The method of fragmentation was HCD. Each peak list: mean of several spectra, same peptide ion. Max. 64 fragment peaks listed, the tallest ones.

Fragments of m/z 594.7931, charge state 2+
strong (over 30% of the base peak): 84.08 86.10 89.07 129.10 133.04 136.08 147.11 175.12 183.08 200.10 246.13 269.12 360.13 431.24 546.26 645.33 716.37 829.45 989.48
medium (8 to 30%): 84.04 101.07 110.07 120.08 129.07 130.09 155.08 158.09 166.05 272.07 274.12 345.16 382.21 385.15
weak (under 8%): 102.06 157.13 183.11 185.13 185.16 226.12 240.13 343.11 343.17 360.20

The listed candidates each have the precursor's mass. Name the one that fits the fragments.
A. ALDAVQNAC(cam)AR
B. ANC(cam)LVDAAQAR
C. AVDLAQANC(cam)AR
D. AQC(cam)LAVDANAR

AQC(cam)LAVDANAR, option D.

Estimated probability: 99%
Fragment assignments:
m/z 84.04: imm. Q-NH3
m/z 86.10: imm. L/I
m/z 101.07: imm. Q
m/z 133.04: imm. C(cam)
m/z 157.13: internal LA-CO
m/z 158.09: y1-NH3
m/z 175.12: y1
m/z 183.08: b2-NH3
m/z 185.13: internal LA
m/z 200.10: b2
m/z 246.13: internal C(cam)L-CO
m/z 274.12: internal C(cam)L
m/z 343.11: b3-NH3
m/z 343.17: y3-NH3
m/z 345.16: internal C(cam)LA
m/z 360.13: b3
m/z 360.20: y3
m/z 431.24: y4
m/z 546.26: y5
m/z 645.33: y6
m/z 716.37: y7
m/z 829.45: y8
m/z 989.48: y9